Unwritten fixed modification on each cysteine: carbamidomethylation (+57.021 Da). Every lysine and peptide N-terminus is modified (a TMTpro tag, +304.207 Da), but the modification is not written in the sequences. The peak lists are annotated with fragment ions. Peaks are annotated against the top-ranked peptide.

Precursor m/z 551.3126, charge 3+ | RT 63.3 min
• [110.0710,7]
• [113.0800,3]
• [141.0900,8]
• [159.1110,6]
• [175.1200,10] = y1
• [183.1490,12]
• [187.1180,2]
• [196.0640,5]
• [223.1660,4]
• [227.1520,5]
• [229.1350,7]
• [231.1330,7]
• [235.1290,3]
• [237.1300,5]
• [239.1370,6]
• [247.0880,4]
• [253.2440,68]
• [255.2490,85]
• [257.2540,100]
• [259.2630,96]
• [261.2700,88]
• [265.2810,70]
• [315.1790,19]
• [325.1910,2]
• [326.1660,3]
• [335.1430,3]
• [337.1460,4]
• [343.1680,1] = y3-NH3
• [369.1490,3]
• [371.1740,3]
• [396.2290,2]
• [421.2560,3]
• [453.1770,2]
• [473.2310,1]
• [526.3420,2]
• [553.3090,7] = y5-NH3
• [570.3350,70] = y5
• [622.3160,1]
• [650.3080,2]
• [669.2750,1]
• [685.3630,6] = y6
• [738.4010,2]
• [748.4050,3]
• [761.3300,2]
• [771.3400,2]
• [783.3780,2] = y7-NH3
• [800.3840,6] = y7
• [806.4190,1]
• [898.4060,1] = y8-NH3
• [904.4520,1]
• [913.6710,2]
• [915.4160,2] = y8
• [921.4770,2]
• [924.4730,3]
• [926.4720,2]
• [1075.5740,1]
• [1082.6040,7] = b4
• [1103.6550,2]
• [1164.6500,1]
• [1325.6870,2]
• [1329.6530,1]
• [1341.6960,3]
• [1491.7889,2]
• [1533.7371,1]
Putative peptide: KDDDPLNAR (probable)
Modifications: only the fixed ones
Formula: C58[13C]14H120N16[15N]4O23
Theoretical neutral mass: 1650.9186 Da
Error: -1.6 ppm
Intensity explained: 14%
Backbone bonds with an ion: 5 of 8
Precursor neutral mass: 1650.916 Da
Order not fixed by the main ion series: P5-A8

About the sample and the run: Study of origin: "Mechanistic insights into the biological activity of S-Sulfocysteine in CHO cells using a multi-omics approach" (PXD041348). In terms of species, the sample is from Cricetulus griseus. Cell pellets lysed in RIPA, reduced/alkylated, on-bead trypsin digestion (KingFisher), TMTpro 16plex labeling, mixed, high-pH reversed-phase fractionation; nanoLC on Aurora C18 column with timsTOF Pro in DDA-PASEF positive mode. Sample conditions: run type: fraction series; strain: CHO-K1 GS; material: cells; extract: tryptic peptides, high pH reversed-phase fraction; fraction: fraction 2. Peptides were generated by digestion with trypsin. Spectrometer: timsTOF Pro.